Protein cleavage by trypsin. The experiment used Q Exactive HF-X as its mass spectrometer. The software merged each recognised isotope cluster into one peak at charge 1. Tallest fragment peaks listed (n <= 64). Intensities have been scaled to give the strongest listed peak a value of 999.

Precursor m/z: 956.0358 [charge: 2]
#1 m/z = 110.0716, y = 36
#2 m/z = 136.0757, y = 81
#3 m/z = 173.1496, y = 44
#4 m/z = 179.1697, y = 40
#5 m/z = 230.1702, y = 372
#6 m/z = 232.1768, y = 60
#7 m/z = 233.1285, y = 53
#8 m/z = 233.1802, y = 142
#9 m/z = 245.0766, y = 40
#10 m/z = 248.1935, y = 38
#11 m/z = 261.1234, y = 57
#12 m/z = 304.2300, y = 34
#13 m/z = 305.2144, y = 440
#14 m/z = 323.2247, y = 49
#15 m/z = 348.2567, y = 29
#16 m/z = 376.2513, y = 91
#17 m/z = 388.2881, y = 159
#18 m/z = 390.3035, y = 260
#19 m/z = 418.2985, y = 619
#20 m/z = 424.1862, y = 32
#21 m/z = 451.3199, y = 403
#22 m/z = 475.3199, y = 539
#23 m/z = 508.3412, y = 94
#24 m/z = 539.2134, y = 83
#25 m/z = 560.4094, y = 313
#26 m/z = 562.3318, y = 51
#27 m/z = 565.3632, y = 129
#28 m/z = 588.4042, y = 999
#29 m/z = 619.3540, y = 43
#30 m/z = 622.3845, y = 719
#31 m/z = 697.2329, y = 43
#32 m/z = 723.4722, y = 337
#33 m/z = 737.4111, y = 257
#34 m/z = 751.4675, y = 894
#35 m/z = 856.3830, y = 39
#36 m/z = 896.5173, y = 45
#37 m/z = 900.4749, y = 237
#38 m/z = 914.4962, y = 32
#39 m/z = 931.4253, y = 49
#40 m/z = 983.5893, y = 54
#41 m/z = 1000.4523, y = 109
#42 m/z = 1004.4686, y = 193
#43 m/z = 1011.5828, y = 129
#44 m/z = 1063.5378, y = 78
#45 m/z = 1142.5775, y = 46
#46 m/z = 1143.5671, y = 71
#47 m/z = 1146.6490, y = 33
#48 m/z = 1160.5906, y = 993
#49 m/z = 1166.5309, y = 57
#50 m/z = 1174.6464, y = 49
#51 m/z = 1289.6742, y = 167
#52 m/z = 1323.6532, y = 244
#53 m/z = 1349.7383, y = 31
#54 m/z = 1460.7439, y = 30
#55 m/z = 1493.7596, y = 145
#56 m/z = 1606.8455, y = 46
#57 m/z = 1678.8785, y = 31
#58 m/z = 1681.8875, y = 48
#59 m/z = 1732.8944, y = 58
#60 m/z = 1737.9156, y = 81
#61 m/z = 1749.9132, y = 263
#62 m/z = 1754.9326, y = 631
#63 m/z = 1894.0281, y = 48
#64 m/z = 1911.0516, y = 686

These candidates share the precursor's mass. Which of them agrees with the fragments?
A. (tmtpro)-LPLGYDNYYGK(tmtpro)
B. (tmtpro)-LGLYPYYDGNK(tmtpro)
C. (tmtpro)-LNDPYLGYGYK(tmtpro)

B. Matched b and y ions by option: 6 for A, 17 for B and 4 for C.

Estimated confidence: good
Matched peaks:
imm(Y)	136.0757
internal YP-CO	233.1285
internal YP	261.1234
whole tag	305.2144
a1	390.3035
b1	418.2985
internal YPY	424.1862
y1	451.3199
b2	475.3199
internal PYYD	539.2134
a3	560.4094
y2	565.3632
b3	588.4042
y3	622.3845
a4	723.4722
y4	737.4111
b4	751.4675
y5	900.4749
a6	983.5893
b6	1011.5828
y6	1063.5378
y7-H2O	1142.5775
y7-NH3	1143.5671
a7	1146.6490
y7	1160.5906
b7	1174.6464
b8	1289.6742
y8	1323.6532
b10	1460.7439
y10	1493.7596
precursor	1911.0516